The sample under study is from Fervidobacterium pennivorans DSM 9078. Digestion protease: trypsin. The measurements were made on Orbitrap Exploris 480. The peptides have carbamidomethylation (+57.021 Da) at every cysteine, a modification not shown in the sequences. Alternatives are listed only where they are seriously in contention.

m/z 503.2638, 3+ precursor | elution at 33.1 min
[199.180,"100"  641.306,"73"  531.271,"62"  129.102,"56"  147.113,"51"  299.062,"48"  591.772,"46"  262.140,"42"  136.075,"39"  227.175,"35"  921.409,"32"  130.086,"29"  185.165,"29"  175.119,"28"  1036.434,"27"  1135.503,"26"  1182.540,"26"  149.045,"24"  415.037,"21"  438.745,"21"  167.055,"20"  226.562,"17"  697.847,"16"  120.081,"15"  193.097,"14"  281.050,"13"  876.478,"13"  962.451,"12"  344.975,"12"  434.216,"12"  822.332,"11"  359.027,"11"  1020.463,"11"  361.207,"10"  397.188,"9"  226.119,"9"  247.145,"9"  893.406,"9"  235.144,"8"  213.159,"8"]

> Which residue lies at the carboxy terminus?
Lysine [K].

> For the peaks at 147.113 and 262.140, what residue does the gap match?
The difference is 115.027, which corresponds to aspartate (D), residue mass 115.027.

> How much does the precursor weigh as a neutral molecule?
Neutral mass = 3 × (m/z − 1.00728) = 1506.770 Da.

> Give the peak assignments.
y1-H2O (129.102), y1-NH3 (130.086), Y immonium (136.075), y1 (147.113), internal LV-CO (185.165), a2 (199.180), internal LV (213.159), b2 (227.175), y2 (262.140), y3 (361.207), y10^2 (591.772), y11^2 (641.306), y12^2 (697.847), y8 (962.451), y10 (1182.540)

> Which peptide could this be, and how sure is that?
ILVGYNDRSEVDK
Assignment confidence: confident, 99%

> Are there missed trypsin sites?
The count is 1, after R8.

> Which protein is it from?
Fervidolysin (fls, Q93LQ6), residues 62 to 74 (not unique: other genes encoding it, 3).

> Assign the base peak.
The signal at m/z 199.180 is annotated a2: the first 2 residues (IL), charge 1+, minus CO.